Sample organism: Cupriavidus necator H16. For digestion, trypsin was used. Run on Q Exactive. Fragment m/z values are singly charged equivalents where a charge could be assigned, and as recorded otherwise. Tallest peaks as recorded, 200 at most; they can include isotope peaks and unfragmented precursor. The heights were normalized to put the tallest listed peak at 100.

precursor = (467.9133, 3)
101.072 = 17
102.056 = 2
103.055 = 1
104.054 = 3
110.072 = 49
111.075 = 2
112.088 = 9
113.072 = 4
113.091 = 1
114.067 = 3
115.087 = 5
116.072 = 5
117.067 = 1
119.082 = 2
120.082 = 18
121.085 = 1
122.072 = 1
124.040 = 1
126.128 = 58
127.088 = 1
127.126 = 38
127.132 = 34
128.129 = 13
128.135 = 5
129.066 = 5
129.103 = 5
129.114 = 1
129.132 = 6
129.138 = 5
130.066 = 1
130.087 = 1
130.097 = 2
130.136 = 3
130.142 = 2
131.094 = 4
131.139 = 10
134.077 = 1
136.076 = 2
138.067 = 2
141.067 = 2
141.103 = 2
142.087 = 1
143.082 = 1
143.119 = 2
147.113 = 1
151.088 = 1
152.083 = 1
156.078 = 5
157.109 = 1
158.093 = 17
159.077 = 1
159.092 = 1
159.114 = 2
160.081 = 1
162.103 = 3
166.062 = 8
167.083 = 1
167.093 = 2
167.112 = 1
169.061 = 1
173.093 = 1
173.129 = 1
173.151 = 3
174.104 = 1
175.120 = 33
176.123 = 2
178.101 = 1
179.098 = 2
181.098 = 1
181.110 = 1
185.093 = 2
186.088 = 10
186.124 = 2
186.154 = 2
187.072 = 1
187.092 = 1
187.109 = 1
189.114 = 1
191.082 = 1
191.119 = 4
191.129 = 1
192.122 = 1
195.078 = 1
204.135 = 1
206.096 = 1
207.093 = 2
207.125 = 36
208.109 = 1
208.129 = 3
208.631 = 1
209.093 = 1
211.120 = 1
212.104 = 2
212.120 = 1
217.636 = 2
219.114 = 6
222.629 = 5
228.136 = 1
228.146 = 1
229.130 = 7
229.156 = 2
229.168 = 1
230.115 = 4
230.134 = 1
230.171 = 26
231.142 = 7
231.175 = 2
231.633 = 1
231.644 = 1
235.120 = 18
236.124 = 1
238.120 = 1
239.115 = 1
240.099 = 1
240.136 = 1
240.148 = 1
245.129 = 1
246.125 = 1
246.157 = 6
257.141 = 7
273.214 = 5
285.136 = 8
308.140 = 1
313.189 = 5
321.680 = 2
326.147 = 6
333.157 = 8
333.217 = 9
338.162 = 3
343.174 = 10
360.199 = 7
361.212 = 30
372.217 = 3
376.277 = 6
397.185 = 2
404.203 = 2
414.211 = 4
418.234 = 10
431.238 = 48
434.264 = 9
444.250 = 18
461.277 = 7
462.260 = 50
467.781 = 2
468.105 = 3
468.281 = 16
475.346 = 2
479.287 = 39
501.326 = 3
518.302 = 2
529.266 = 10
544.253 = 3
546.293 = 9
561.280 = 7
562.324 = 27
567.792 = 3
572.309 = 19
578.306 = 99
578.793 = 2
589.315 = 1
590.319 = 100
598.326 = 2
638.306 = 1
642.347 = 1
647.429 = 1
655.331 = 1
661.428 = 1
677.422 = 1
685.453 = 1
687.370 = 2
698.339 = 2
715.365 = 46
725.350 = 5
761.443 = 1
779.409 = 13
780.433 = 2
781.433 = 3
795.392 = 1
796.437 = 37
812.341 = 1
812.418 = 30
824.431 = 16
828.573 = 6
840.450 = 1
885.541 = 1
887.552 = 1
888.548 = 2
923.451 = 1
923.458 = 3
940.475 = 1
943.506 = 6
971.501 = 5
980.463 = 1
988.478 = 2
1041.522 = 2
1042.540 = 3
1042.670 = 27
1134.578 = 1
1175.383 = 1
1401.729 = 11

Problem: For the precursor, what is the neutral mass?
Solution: 1400.718 Da, the result of (m/z minus 1.00728) times 3.

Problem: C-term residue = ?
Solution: That is arginine (R).

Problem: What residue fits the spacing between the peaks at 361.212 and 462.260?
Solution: Difference 101.048, in line with threonine (T) (residue mass 101.048).

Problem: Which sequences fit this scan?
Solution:
- [TMT6plex]-MTQPHFANAR: very strong

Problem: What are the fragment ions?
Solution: imm Q at 101.07, imm M at 104.05, imm H at 110.07, imm H M+1 at 111.08, imm R-NH3 at 112.09, imm R-NH3 M+1 at 113.09, imm F at 120.08, imm F M+1 at 121.09, reporter ion at 126.13, reporter ion at 127.13, reporter ion at 127.13, reporter ion at 128.13, reporter ion at 128.14, imm R at 129.11, reporter ion at 129.13, reporter ion at 129.14, reporter ion at 130.14, reporter ion at 130.14, reporter ion at 131.14, y1-H2O+ at 157.11, y1-NH3+ at 158.09, y1+ at 175.12, y1+ M+1 at 176.12, AN internal at 186.09, FA-CO internal at 191.12, FA-CO internal M+1 at 192.12, PH-CO internal at 207.13, PH-CO internal M+1 at 208.13, TQ-H2O internal at 212.10, FA internal at 219.11, y2-H2O+ at 228.15, y2-NH3+ at 229.13, TQ internal at 230.12, tag ion at 230.17, tag ion M+1 at 231.18, PH internal at 235.12, PH internal M+1 at 236.12, y2+ at 246.16, HF-CO internal at 257.14, HF internal at 285.14, FAN internal at 333.16, a1+ at 333.22, y3-NH3+ at 343.17, y3+ at 360.20, b1+ at 361.21, b5-NH3++ at 404.20, y4-NH3+ at 414.21, y4+ at 431.24, a2+ at 434.26, b2-H2O+ at 444.25, b2+ at 462.26, y5-NH3+ at 561.28, a3+ at 562.32, b3-H2O+ at 572.31, y5+ at 578.31, b8++ at 578.79, b3+ at 590.32, PHFANA internal at 638.31, b4+ at 687.37, y6-NH3+ at 698.34, y6+ at 715.37, y7-NH3+ at 795.39, a5+ at 796.44, y7+ at 812.42, b5+ at 824.43, y8-NH3+ at 923.46, y8+ at 940.48, a6+ at 943.51, b6+ at 971.50, y9+ at 1041.52, b7+ at 1042.54, p+ at 1401.73

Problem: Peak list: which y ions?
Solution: y1, y2, y3, y4, y5, y6, y7, y8 and y9.

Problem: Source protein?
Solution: Protein CbxX, chromosomal (cbxXC, P40118), residues 251 to 260.

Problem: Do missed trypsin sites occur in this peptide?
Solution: It has none.